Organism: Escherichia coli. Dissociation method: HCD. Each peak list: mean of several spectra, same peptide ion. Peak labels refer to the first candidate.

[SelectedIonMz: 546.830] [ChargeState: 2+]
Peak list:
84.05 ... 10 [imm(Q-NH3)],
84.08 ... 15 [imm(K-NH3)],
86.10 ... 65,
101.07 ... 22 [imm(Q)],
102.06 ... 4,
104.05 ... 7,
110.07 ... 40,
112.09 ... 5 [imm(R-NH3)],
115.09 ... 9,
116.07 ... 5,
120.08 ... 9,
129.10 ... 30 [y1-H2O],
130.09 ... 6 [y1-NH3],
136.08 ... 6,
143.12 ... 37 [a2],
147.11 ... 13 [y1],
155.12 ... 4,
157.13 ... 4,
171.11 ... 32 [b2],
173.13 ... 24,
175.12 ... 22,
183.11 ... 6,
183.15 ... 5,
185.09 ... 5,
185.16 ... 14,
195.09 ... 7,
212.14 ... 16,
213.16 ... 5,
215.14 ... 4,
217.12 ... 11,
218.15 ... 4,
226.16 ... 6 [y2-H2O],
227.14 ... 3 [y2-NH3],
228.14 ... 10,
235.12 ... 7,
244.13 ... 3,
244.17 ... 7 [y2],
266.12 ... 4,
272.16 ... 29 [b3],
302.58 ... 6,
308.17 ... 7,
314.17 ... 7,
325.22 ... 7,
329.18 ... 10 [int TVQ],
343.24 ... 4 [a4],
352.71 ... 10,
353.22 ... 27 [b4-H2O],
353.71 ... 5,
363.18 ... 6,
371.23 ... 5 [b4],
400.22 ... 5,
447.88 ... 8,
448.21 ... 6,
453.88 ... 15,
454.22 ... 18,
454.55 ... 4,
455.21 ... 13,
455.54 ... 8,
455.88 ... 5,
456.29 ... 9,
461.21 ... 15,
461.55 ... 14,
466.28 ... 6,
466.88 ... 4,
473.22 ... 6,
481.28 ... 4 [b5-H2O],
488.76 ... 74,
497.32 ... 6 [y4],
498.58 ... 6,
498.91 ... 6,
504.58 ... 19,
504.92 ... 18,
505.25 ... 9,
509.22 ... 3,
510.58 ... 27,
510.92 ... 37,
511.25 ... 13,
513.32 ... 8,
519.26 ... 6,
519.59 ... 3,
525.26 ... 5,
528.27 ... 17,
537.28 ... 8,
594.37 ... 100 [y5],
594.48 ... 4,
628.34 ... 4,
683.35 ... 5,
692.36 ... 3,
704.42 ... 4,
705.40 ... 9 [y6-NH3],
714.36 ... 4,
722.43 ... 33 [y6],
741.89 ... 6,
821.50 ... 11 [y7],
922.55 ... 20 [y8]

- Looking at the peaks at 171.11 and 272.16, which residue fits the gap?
  The residue mass of threonine (T) is 101.05, which matches the gap of 101.05.

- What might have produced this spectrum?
  AVTVQPPRPK
Est. probability: 0.99